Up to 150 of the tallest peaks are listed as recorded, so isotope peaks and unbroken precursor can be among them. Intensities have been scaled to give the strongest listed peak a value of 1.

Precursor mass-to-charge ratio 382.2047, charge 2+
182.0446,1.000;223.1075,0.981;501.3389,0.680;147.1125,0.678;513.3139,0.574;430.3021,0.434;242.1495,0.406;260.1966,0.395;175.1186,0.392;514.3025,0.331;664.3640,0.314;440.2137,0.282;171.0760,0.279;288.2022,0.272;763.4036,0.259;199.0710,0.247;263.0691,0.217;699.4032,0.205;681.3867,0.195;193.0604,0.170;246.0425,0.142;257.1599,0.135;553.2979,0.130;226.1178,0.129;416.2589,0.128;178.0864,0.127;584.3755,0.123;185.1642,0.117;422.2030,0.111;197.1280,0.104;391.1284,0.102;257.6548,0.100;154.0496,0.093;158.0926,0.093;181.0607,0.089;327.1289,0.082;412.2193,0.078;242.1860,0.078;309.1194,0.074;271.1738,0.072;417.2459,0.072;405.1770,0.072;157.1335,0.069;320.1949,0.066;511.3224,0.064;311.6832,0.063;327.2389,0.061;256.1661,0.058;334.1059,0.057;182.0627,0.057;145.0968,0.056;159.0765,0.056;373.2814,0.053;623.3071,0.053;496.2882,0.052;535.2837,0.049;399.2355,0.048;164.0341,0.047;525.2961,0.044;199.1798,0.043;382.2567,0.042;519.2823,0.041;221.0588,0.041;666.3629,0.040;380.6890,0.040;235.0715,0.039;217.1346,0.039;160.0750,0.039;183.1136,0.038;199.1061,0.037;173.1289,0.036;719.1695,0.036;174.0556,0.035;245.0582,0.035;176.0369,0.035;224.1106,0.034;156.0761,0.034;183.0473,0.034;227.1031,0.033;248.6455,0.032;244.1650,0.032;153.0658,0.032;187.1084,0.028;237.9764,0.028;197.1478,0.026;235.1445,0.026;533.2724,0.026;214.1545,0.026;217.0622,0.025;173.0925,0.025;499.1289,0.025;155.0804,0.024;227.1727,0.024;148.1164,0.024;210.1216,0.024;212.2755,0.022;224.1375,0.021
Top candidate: DM(ox)AGLLK, 99%
Mods: oxidation on M2; Molecular formula: C32H58N8O11S; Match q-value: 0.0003; From protein: Pyruvate carboxylase, mitochondrial (PC, P11498); Residues: 742-748; Residues whose order the peaks leave open: D1-M2
Peak identities:
mz,ion
147.1125,y1
148.1164,y1 M+1
199.0710,b2-CH4SO
235.0715,a2
242.1495,internal AGL
242.1860,y2-H2O
245.0582,b2-H2O
260.1966,y2
263.0691,b2
327.1289,b4-CH4SO
334.1059,b3
373.2814,y3
391.1284,b4
430.3021,y4
440.2137,b5-CH4SO
501.3389,y5
553.2979,b6-CH4SO
584.3755,y6-CH4SO
763.4036,parent

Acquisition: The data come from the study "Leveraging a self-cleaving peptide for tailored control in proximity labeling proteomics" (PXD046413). Material from Homo sapiens was analysed. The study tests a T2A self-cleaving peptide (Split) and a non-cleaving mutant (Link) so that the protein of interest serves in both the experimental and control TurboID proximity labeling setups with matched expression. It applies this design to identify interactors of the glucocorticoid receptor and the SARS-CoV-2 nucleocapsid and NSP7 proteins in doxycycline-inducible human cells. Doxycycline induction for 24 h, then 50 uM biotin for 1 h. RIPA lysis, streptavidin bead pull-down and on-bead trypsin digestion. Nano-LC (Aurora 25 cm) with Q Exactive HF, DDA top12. Sample conditions: material: cells; extract: streptavidin pull-down of biotinylated proteins. Proteins were proteolysed with trypsin. Instrument for these spectra: Q Exactive HF. Fragments with a clear isotope pattern were recalculated as singly charged ions.